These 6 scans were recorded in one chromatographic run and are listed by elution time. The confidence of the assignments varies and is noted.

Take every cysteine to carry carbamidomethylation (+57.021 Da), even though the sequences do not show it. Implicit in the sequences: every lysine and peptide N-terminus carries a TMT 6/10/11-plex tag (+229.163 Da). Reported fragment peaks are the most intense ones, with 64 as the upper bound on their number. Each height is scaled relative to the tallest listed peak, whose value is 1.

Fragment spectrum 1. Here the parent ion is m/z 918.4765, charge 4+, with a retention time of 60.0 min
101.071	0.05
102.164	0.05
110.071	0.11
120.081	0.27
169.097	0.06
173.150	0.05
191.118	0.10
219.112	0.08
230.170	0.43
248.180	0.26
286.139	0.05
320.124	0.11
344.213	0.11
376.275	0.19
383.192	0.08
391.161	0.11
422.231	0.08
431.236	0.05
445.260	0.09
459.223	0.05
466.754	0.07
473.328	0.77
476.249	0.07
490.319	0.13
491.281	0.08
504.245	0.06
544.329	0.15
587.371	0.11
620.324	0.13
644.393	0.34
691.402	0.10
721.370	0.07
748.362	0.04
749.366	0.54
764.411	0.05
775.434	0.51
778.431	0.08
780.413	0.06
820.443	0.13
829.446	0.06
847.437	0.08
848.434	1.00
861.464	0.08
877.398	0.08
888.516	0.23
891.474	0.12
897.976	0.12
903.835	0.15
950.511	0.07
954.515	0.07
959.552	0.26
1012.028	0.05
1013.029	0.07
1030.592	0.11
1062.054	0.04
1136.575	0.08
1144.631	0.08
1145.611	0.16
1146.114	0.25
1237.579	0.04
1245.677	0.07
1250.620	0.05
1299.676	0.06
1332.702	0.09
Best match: SQVFSTAADNQPAVDIHVLQGERPMAADNK picked at isotope +3, leaning, 70% or SQVFSTAADNQ[Deamidated]PAVDIHVLQGERPMAADNK picked at isotope +2, doubtful, 15%
A deamidated peptide is hard to tell from a heavier isotope of the unmodified one.
Fragment assignments (top candidate):
y1+ 376.275
y2+ 490.319
y13++ 829.446
y14++ 897.976
y15++ 954.515
y16++ 1012.028
y19++ 1145.611
b2+ 445.260
b3+ 544.329
b4+ 691.402
b5+ 778.431
b7+ 950.511
b9+ 1136.575
b10+ 1250.620
y10-H2O+ 1299.676
y13-H2O++ 820.443
b6-H2O+ 861.464
AVD internal 286.139
PAVD internal 383.192
Imm-Q 101.071
Imm-H 110.071
Imm-F 120.081
cleaved tag 230.170
y19++ isotope 1146.114

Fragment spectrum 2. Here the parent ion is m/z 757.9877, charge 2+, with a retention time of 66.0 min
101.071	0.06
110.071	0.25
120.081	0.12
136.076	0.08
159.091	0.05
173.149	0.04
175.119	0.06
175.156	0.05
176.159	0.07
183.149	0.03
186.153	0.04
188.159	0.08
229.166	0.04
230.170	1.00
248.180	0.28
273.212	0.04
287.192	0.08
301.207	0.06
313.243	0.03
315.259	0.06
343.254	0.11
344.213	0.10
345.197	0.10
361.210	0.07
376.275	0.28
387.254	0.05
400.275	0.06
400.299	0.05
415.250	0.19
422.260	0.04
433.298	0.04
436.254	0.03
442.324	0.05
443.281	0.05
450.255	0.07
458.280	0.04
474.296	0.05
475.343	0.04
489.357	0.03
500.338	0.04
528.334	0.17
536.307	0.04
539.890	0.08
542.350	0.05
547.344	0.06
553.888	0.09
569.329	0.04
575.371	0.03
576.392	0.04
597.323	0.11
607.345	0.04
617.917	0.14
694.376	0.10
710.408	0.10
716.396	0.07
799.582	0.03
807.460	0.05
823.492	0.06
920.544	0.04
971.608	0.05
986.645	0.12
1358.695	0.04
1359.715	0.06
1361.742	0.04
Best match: NAIPILSTVK picked at isotope +1, confident, 99%
Elemental formula: C64[13C]8H126N14[15N]2O18
Monoisotopic mass: 1512.9645 Da
Fragment assignments:
y1+ 376.275
y2+ 475.343
y3+ 576.392
y7+ 986.645
b1+ 344.213
b2+ 415.250
b3+ 528.334
a2+ 387.254
a3+ 500.338
cleaved tag 230.170

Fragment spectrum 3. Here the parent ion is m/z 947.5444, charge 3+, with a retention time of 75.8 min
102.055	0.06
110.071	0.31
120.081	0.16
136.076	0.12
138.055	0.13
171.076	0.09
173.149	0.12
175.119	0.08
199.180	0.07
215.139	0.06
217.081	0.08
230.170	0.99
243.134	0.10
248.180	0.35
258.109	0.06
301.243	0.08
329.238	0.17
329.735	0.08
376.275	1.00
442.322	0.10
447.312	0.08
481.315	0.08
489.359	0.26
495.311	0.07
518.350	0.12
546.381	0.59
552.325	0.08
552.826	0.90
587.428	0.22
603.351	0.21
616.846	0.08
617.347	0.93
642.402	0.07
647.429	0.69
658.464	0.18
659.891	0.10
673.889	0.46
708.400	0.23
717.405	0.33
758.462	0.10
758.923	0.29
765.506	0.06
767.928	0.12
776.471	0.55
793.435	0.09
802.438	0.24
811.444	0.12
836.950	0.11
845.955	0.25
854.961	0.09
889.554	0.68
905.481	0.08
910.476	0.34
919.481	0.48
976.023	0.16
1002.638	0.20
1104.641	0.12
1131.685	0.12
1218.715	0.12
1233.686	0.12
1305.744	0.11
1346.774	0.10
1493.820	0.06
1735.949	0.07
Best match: KAPSFDELSTSSEILETGIK picked at isotope +1, fairly confident, 90%
Elemental formula: C118[13C]12H214N25[15N]3O41
Monoisotopic mass: 2838.5835 Da
Fragment assignments:
y1+ 376.275
y2+ 489.359
y3+ 546.381
y4+ 647.429
y5+ 776.471
y6+ 889.554
y7+ 1002.638
y8+ 1131.685
y9+ 1218.715
y10+ 1305.744
y12+ 1493.820
y14+ 1735.949
b1+ 587.428
b2+ 658.464
b2++ 329.735
b5++ 495.311
b6+ 1104.641
b6++ 552.826
b7+ 1233.686
b7++ 617.347
b8+ 1346.774
b8++ 673.889
b9++ 717.405
b10++ 767.928
b11++ 811.444
b12++ 854.961
b13++ 919.481
b14++ 976.023
y5-H2O+ 758.462
b9-H2O++ 708.400
b10-H2O++ 758.923
b11-H2O++ 802.438
b12-H2O++ 845.955
b13-H2O++ 910.476
EL-CO internal 215.139
SE internal 217.081
EL internal 243.134
Imm-E 102.055
Imm-F 120.081
cleaved tag 230.170

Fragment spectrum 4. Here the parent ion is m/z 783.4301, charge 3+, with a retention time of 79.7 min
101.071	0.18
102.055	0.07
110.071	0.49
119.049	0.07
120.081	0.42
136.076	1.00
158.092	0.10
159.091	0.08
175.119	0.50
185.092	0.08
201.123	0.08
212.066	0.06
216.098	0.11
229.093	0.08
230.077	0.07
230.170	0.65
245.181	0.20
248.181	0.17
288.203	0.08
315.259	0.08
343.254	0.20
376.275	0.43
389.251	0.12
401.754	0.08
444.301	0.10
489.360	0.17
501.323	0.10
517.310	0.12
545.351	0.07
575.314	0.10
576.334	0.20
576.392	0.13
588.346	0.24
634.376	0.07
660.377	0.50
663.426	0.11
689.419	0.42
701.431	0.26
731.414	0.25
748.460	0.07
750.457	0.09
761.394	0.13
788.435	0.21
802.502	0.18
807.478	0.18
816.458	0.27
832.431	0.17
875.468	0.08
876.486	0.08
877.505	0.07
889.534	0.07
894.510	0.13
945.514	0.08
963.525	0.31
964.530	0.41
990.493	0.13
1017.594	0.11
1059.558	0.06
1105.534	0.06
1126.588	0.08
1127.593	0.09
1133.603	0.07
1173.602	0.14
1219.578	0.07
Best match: AFAGILSQYATTSGSSSLK picked at isotope +1, fairly confident, 85% or AFAGILSQ[Deamidated]YATTSGSSSLK, doubtful, 5%
A deamidated peptide is hard to tell from a heavier isotope of the unmodified one.
Elemental formula: C99[13C]8H173N23[15N]2O33
Monoisotopic mass: 2346.2837 Da
Fragment assignments (top candidate):
y1+ 376.275
y2+ 489.360
y2++ 245.181
y3+ 576.392
y4+ 663.426
y5+ 750.457
y6+ 807.478
y7+ 894.510
b4+ 576.334
b5+ 689.419
b6+ 802.502
b7+ 889.534
b8+ 1017.594
y10-H2O++ 575.314
Imm-Q 101.071
Imm-F 120.081
Imm-Y 136.076
cleaved tag 230.170

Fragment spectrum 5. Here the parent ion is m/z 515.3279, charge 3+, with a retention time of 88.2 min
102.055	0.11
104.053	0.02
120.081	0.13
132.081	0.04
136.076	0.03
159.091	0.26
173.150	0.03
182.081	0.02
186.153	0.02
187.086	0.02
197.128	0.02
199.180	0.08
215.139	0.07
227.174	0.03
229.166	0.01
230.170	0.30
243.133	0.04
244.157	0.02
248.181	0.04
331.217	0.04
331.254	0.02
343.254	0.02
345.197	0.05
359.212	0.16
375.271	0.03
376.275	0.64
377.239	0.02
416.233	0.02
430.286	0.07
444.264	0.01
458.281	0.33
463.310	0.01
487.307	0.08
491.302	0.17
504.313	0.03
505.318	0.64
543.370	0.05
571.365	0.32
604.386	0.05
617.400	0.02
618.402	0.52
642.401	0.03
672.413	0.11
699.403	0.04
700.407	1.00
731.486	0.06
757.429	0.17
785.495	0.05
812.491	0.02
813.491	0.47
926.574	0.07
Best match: EVLELILEK, confident, 99%
Elemental formula: C66[13C]8H128N12[15N]2O20
Monoisotopic mass: 1542.9638 Da
Fragment assignments:
y1+ 376.275
y2+ 505.318
y3+ 618.402
y4+ 731.486
y6++ 487.307
b1+ 359.212
b2+ 458.281
b3+ 571.365
b4+ 700.407
b5+ 813.491
b6+ 926.574
y2-H2O++ 244.157
a1+ 331.217
a2+ 430.286
a3+ 543.370
a4+ 672.413
a5+ 785.495
LI-CO internal 199.180
LE-CO internal 215.139
LI internal 227.174
LE internal 243.133
Imm-E 102.055
cleaved tag 230.170

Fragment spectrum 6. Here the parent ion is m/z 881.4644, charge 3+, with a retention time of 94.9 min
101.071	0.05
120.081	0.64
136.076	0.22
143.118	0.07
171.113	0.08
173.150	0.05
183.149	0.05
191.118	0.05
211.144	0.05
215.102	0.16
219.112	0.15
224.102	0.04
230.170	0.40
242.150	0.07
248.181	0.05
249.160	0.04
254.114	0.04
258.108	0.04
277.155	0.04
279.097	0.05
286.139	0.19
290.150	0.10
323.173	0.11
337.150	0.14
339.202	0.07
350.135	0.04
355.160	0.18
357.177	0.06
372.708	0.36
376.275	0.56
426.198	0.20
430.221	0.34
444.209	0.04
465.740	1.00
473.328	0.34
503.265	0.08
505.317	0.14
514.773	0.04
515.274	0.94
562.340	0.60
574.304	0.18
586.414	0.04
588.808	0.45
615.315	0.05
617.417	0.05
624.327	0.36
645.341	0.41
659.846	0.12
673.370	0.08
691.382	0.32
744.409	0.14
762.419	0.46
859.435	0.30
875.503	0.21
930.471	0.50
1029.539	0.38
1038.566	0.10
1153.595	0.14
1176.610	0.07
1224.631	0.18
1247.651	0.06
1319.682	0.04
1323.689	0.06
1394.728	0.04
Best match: DSAAAVDAVFAAVADYLAEGEK picked at isotope +1, confident, 99%
Elemental formula: C112[13C]8H187N25[15N]2O39
Monoisotopic mass: 2640.3689 Da
Fragment assignments:
y1+ 376.275
y2+ 505.317
y3+ 562.340
y4+ 691.382
y5+ 762.419
y6+ 875.503
y7+ 1038.566
y8+ 1153.595
y9+ 1224.631
y10+ 1323.689
y11+ 1394.728
b3+ 503.265
b4+ 574.304
b5+ 645.341
b6+ 744.409
b7+ 859.435
b8+ 930.471
b9+ 1029.539
b10+ 1176.610
b11+ 1247.651
y4-H2O+ 673.370
y5-H2O++ 372.708
AV-CO internal 143.118
AV internal 171.113
FA-CO internal 191.118
VD internal 215.102
FA internal 219.112
AAV internal 242.150
YL-CO internal 249.160
AEG internal 258.108
YL internal 277.155
DY internal 279.097
AVD internal 286.139
FAA internal 290.150
ADY internal 350.135
AAVD internal 357.177
Imm-F 120.081
Imm-Y 136.076
cleaved tag 230.170

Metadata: The protease here was trypsin. Mass spectrometer: Q Exactive. Fragmentation method: HCD.